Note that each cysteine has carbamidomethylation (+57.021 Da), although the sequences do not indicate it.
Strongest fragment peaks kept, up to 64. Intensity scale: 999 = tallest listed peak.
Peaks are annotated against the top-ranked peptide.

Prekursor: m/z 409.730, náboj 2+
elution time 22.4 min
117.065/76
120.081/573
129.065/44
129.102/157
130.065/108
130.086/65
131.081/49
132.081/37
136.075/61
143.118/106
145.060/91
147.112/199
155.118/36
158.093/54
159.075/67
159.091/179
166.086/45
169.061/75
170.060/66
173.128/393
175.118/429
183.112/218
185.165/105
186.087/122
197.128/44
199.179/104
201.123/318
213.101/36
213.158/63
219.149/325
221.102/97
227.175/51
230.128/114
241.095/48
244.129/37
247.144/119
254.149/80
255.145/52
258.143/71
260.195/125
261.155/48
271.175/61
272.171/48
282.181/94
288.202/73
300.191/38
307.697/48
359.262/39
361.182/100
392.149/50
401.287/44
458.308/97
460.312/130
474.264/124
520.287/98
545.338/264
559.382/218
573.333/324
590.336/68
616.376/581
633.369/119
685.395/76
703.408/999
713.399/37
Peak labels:
175.118 → y1
272.171 → y2
520.287 → y4
633.369 → y5
186.087 → b2
255.145 → y2-NH3
169.061 → b2-NH3
158.093 → a2
271.175 → a3
120.081 → imm. F
First choice: GQLTFPR, 85%
PTMs: none | Formula: C37H59N11O10 | Monoisotopic mass: 817.4446 Da | Cleavages seen: 4 of 6 | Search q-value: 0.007 | Precursor neutral mass: 817.445 Da

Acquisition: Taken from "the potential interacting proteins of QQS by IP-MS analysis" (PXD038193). The sample originates from Arabidopsis thaliana. Conditions of this sample: material: anthers; time: flower stage 12-15; genotype: QQS overexpression (35S:QQS-GFP); extract: anti-GFP immunoprecipitation. The protease used was trypsin. Run on LTQ, fragmented with HCD.